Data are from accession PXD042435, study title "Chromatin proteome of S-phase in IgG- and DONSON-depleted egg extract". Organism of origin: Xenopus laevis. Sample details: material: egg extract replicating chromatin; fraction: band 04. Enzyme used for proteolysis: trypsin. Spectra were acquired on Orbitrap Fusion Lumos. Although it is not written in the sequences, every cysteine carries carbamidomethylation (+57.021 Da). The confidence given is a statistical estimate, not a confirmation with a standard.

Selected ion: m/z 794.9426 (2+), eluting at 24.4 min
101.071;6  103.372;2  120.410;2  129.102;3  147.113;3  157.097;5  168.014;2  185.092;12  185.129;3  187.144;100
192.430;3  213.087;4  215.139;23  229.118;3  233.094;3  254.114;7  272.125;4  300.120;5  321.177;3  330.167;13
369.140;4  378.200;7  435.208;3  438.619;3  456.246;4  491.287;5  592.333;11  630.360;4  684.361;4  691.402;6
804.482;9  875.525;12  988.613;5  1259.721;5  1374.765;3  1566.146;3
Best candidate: TIDPSSLALVTLGSSK
Confidence in the match: 0.99
Chemical formula: C69H121N17O25
Monoisotopic mass: 1587.8720 Da
Mass error: -0.8 ppm
Matched intensity: 89%
Source protein: Nuclear pore membrane glycoprotein 210 (nup210.L, A0A8J0U374)
Taxon: Xenopus laevis
Order taken from the database: T1-I2, P4-S6
Assignments:
- 187.144: a(2)
- 215.139: b(2)
- 330.167: b(3)
- 185.092: internal PS
- 875.525: y(9)
- 592.333: y(6)
- 804.482: y(8)
- 378.200: y(4)
- 254.114: internal PSS-H2O
- 691.402: y(7)
- 1259.721: y(13)
- 491.287: y(5)
- 988.613: y(10)
- 300.120: internal DPS
- 157.097: internal PS-CO
- 630.360: y(13)++
- 272.125: internal PSS
- 213.087: internal DP
- 456.246: internal PSSLA
- 1374.765: y(14)
- 229.118: internal ID
- 321.177: y(3)
- 147.113: y(1)
- 129.102: y(1)-H2O
- 185.129: internal LA